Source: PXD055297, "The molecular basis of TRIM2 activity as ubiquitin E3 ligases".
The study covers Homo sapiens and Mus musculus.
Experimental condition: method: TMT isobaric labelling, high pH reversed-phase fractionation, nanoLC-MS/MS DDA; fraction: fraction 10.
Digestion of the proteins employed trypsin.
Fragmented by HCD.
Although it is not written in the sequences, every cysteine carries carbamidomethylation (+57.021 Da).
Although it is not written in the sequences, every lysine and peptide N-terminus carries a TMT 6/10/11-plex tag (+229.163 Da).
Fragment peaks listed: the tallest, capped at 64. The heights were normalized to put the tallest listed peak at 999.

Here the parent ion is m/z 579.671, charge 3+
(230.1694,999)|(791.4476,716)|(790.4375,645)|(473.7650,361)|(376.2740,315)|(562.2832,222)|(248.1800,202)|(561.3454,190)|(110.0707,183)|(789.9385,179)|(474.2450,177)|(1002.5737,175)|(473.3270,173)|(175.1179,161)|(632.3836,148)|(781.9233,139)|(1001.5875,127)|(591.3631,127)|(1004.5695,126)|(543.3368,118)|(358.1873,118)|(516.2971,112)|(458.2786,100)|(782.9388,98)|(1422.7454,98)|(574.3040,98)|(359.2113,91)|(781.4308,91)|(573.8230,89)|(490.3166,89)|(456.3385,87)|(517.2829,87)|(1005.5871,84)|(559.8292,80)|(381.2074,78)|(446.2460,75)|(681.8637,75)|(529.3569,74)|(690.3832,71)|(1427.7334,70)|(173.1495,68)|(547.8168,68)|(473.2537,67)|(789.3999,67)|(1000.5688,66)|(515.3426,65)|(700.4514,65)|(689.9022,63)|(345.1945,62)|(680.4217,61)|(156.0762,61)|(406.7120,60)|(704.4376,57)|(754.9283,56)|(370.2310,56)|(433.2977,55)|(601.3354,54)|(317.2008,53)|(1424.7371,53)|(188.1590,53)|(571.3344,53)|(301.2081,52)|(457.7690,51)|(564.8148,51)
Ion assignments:
- 376.2740: y1
- 490.3166: y2
- 591.3631: y3
- 704.4376: y4
- 632.3836: y7^2+
- 689.9022: y8^2+
- 359.2113: b1
- 474.2450: b2
- 473.7650: b4^2+
- 517.2829: b5^2+
- 573.8230: b6^2+
- 564.8148: b6-H2O^2+
- 446.2460: a2
- 230.1694: whole tag
Possible identities:
* EDKDSLTNK (very strong, 99%)
Modifications: only the fixed ones; Elemental formula: C66[13C]12H132N15[15N]3O25; Explained intensity: 32%; Cleavages seen: 7 of 8; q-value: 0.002; Order not shown by the fragments: K3-D4